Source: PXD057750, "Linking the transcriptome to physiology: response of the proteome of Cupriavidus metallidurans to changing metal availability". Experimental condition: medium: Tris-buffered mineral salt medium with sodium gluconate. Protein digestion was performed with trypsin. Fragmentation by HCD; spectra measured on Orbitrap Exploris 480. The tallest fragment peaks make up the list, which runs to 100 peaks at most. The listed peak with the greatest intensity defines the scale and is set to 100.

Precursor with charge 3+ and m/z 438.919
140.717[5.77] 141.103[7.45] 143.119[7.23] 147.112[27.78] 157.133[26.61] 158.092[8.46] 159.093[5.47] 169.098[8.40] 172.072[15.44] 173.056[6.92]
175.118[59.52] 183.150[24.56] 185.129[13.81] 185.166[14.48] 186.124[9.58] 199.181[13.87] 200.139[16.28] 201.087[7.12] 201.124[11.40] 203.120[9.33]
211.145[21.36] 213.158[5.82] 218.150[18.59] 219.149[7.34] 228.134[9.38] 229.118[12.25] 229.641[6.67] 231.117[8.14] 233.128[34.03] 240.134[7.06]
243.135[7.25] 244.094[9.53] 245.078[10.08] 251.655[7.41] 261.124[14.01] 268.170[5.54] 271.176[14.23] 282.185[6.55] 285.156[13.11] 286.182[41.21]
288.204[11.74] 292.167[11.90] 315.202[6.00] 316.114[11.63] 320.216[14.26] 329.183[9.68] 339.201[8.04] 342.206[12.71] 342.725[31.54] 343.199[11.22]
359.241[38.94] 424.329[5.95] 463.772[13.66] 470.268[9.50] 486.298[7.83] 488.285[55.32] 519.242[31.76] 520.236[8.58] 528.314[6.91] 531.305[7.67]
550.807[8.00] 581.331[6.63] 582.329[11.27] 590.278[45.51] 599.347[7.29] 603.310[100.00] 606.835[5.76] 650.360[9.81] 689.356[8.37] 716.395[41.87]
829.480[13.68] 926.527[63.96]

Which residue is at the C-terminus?
R, that is, arginine.

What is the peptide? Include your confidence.
PYKPLLDEAIR
Confidence in the match: near certain, 99%

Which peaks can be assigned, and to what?
157.133  internal AI-CO
158.092  y1-NH3
175.118  y1
183.150  internal PL-CO
185.129  internal AI
201.087  internal EA
201.124  internal LD-CO
211.145  internal PL
229.118  internal LD
233.128  a2
245.078  internal DE
261.124  b2
271.176  y2-NH3
288.204  y2
292.167  internal YK
316.114  internal DEA
359.241  y3
463.772  y8++
470.268  y4-H2O
488.285  y4
582.329  b5-NH3
603.310  y5
716.395  y6
829.480  y7
926.527  y8